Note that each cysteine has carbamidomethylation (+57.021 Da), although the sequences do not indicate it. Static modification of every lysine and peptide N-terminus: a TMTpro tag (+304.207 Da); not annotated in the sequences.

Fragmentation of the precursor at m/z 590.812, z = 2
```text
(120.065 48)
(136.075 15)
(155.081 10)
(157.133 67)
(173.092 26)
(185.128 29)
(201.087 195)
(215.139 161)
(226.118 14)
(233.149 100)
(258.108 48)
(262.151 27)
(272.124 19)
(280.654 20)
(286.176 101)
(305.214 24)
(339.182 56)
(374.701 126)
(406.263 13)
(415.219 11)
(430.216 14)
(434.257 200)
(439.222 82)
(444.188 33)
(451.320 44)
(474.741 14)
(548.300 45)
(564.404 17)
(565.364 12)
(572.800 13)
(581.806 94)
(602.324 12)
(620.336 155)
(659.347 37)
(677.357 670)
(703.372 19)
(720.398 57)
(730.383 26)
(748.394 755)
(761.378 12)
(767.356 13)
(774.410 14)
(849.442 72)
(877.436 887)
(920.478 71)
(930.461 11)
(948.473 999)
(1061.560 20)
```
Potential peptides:
1. EWGAEALT | very high, 99%
Modifications: only the fixed ones
Backbone bonds with an ion: 7 of 7
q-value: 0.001
Protein: Protein MON2 homolog (Mon2, Q80TL7)
Residues: 831-838
Species: Mus musculus
Neutral mass: 1179.609 Da
Stretches of unproven order: none
Matched peaks: 120.07 y(1); 157.13 internal AL-CO; 173.09 internal AE-CO; 185.13 internal AL; 201.09 internal AE; 215.14 y(2)-H2O; 233.15 y(2); 258.11 internal GAE; 272.12 internal AEA; 286.18 y(3)-H2O; 305.21 intact tag; 406.26 a(1); 415.22 y(4)-H2O; 434.26 b(1); 444.19 internal WGAE; 581.81 precursor-H2O^2; 602.32 b(2)-H2O; 620.34 b(2); 659.35 b(3)-H2O; 677.36 b(3); 720.40 a(4); 730.38 b(4)-H2O; 748.39 b(4); 849.44 a(5); 877.44 b(5); 920.48 a(6); 930.46 b(6)-H2O; 948.47 b(6); 1061.56 b(7)

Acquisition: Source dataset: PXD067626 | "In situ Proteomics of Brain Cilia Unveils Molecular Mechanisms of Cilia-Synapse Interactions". The sample analysed here came from Mus musculus. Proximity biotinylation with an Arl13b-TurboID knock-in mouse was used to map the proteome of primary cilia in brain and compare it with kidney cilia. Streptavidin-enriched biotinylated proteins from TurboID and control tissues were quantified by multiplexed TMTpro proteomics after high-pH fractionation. The protease here was trypsin. The method of fragmentation was HCD.